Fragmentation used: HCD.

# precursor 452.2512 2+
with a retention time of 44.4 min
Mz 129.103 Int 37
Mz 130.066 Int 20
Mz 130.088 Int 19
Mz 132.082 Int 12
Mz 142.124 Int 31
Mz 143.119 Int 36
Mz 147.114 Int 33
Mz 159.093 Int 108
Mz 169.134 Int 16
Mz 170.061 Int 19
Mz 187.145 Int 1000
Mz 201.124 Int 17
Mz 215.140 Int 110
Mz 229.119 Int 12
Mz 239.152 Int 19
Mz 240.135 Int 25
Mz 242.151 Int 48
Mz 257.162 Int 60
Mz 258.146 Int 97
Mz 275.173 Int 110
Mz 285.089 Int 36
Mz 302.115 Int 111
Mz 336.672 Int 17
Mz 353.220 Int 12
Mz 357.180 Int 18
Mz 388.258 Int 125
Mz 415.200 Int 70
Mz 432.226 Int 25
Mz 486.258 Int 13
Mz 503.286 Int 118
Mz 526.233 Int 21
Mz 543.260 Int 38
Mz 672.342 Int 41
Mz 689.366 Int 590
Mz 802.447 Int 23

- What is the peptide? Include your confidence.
    TLWN(+0.98)IQK - near certain

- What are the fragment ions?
  y1-H2O at 129.103 | y1-NH3 at 130.088 | y1 at 147.114 | imm(W) at 159.093 | a2 at 187.145 | internal N(+0.98)I-CO at 201.124 | b2 at 215.140 | internal N(+0.98)I at 229.119 | internal IQ at 242.151 | y2-H2O at 257.162 | y2-NH3 at 258.146 | y2 at 275.173 | internal WN(+0.98) at 302.115 | y5-NH3++ at 336.672 | internal N(+0.98)IQ at 357.180 | y3 at 388.258 | internal LWN(+0.98) at 415.200 | y4-NH3 at 486.258 | y4 at 503.286 | internal WN(+0.98)IQ at 543.260 | y5-NH3 at 672.342 | y5 at 689.366 | y6 at 802.447

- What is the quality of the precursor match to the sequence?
  By calculation the m/z is 452.2504, which means an error of +1.9 ppm.

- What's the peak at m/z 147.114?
  The ion observed at m/z 147.114 is y1. It represents the last residue (K), charge 1+.

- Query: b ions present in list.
  b2.

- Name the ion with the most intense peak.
  That's a2 at m/z 187.145, in other words the first 2 residues (TL), charge 1+, minus CO.